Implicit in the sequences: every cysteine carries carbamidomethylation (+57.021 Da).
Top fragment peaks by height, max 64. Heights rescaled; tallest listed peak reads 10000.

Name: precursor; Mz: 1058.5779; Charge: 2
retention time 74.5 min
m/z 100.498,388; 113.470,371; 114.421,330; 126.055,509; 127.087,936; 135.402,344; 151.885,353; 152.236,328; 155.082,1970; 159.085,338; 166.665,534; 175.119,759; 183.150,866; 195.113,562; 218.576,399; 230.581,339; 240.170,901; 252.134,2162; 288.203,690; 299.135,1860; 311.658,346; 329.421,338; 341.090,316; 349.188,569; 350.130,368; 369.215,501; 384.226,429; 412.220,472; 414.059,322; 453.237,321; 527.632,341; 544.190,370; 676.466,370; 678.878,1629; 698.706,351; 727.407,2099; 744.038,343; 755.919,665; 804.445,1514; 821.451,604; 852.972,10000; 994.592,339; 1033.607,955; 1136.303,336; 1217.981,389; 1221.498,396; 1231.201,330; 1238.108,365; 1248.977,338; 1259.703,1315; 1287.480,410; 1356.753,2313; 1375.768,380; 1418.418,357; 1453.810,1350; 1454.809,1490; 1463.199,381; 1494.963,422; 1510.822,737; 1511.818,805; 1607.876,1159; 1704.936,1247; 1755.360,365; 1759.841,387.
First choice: [+43.0058]-TGPLPPGPPPEIVIYQELR
Estimated confidence: 99%
Formula: C98H154N24O28 | Calculated monoisotopic mass: 2115.1364 Da | Mass error: +2.3 ppm | Matched intensity: 71% | Source protein: Prostaglandin reductase 1 (PTGR1, Q14914) | Location: 248-266 | Measured neutral mass: 2115.141 Da
Fragment annotation:
175.119 y1
288.203 y2
821.451 y6
1033.607 y8
1259.703 y10
1356.753 y11
678.878 y11 2+
1453.810 y12
727.407 y12 2+
1510.822 y13
755.919 y13 2+
1607.876 y14
804.445 y14 2+
1704.936 y15
852.972 y15 2+
299.135 b3
412.220 b4
384.226 a4
127.087 int GP-CO
155.082 int GP
195.113 int PP
252.134 int PPG
349.188 int PPGP
1454.809 y12 isotope
1511.818 y13 isotope

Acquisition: Sampled organism(s): Homo sapiens. Sample details: clinical group: histologically normal; time: adult; material: kidney; extract: basic reversed-phase peptide fractionation; method: basic reversed-phase fractionation, LTQ Orbitrap Velos; fraction: 17. The proteins had been digested by trypsin. Fragmentation technique: HCD.